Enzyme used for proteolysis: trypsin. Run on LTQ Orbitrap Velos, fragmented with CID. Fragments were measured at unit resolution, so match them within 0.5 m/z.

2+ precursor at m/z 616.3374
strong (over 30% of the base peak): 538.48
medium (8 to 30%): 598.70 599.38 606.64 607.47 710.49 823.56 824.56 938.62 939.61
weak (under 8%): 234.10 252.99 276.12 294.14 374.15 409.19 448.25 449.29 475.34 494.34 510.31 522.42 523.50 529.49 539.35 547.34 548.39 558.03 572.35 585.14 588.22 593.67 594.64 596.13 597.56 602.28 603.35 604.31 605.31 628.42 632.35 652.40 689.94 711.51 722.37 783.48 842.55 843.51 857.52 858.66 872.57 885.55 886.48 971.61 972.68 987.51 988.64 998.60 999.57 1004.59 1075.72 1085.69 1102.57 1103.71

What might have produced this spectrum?
GVHDLSLYISK [very high]

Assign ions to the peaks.
234.10 y2, 510.31 y4, 710.49 y6, 823.56 y7, 938.62 y8, 1075.72 y9, 538.48 y9++, 294.14 b3, 409.19 b4, 522.42 b5, 722.37 b7, 885.55 b8, 998.60 b9, 1085.69 b10, 276.12 b3-H2O, 494.34 a5, 857.52 a8, 607.47 parent-H2O++, 523.50 b5 M+1, 711.51 y6 M+1, 886.48 b8 M+1, 939.61 y8 M+1, 999.57 b9 M+1

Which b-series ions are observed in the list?
b3, b4, b5, b7, b8, b9 and b10.

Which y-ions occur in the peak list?
y2, y4, y6, y7, y8 and y9.

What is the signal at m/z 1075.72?
m/z 1075.72 represents y9, namely the last 9 residues (HDLSLYISK), charge 1+.

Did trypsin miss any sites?
No missed cleavages.